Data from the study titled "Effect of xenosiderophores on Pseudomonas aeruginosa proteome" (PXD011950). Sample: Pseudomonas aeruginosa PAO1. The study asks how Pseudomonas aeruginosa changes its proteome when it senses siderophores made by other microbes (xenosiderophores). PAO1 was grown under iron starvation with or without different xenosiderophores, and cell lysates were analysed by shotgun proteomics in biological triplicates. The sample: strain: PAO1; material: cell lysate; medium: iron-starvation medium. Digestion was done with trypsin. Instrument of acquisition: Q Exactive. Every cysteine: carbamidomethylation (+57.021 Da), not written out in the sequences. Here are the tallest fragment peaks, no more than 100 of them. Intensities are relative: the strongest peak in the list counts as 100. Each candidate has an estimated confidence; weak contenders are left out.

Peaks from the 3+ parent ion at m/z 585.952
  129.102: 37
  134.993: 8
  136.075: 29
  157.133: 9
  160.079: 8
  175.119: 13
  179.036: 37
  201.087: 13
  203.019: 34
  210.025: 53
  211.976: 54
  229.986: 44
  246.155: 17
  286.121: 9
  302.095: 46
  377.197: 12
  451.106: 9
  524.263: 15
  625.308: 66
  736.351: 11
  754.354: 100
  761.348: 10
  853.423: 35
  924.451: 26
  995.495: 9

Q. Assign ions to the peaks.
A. 175.12 y1 +R, 246.16 y2 +A, 377.20 y3 +M, 524.26 y4 +F, 625.31 y5 +T, 754.35 y6 +E, 853.42 y7 +V, 924.45 y8 +A, 995.50 y9 +A, 761.35 b8, 736.35 y6-H2O, 286.12 b3-H2O, 201.09 internal AE

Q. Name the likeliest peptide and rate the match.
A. MTASGIAEAAVETFMAR
Reliability: very strong, 99%
Alternative assignments: none close

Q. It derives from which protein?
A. Aminotransferase class III-fold pyridoxal phosphate-dependent enzyme (GUL26_24500, A0A081HHP9), residues 1 to 17 (shared; other genes: 7).

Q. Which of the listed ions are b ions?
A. b8.